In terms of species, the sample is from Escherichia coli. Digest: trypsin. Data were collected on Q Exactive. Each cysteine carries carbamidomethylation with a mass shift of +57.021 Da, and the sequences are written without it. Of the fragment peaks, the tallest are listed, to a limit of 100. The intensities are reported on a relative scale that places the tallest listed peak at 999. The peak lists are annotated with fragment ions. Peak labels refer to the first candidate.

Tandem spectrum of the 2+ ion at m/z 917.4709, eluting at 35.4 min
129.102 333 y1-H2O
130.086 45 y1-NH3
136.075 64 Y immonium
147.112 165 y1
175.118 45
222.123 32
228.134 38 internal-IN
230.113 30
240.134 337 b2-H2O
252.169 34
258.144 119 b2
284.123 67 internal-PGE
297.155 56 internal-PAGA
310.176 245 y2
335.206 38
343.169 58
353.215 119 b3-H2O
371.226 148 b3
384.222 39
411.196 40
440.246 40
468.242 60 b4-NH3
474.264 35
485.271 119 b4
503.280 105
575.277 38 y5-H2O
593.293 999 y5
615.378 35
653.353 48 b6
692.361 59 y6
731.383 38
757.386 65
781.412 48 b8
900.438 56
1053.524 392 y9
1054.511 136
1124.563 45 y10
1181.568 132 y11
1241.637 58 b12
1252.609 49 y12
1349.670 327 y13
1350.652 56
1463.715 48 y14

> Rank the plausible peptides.
EKINPAGAPTYVPGEYK
Assignment confidence: firm